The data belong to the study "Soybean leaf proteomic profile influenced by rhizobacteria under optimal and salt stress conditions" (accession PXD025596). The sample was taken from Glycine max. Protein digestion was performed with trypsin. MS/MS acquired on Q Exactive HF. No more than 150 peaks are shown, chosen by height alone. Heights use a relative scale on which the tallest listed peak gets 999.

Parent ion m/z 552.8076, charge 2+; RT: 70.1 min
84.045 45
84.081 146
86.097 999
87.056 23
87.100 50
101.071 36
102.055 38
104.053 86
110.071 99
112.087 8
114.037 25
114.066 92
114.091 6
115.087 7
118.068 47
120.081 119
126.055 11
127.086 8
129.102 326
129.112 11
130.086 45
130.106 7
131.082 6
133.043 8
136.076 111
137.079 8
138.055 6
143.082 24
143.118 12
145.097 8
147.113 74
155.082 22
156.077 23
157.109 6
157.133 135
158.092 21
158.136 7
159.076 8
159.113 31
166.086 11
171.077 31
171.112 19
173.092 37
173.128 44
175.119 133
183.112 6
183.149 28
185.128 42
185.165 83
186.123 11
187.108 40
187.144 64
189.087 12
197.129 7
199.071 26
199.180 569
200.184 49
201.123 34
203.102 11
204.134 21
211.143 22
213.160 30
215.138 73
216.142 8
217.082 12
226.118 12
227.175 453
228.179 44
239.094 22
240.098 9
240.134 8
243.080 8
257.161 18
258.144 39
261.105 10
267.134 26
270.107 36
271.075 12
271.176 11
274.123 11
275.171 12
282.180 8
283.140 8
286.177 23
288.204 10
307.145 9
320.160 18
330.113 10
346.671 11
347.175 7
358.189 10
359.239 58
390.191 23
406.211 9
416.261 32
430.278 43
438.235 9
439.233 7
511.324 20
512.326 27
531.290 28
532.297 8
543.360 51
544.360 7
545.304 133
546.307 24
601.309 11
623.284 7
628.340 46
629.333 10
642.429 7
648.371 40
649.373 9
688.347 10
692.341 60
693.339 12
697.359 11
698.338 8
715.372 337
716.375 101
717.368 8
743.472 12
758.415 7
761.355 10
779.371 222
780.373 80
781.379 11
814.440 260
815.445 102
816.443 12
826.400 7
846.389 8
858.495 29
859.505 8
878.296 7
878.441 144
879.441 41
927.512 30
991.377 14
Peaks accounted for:
175.119 y1 +R
288.204 y2 +L
359.239 y3 +A
545.304 y5 +GE
692.341 y6 +M[+15.9949]
346.671 y6++
779.371 y7 +S
390.191 y7++
878.441 y8 +V
227.175 b2 +LL
157.109 y1-H2O
158.092 y1-NH3
271.176 y2-NH3
628.340 y6-CH4SO
715.372 y7-CH4SO
761.355 y7-H2O
358.189 y7-CH4SO++
814.440 y8-CH4SO
199.180 a2
157.133 int. AL-CO
159.113 int. VS-CO
185.128 int. AL
185.165 int. LV-CO
187.108 int. VS
213.160 int. LV
84.045 Imm-E-H2O
86.097 Imm-L/I
102.055 Imm-E
104.053 Imm-M
112.087 Imm-R-NH3
129.112 Imm-R
87.100 Imm-L/I M+1
158.136 int. AL-CO M+1
200.184 a2 M+1
228.179 b2 M+1
347.175 y6++ M+1
546.307 y5 M+1
693.339 y6 M+1
716.375 y7-CH4SO M+1
780.373 y7 M+1
781.379 y7 M+2
815.445 y8-CH4SO M+1
816.443 y8-CH4SO M+2
879.441 y8 M+1
Best hit: LLVSM[+15.9949]GEALR (high, 99%)
Mods: oxidation on M5 | Molecular formula: C47H85N13O15S | Calculated mass: 1103.6009 Da | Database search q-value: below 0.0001 | Measured neutral mass: 1103.601 Da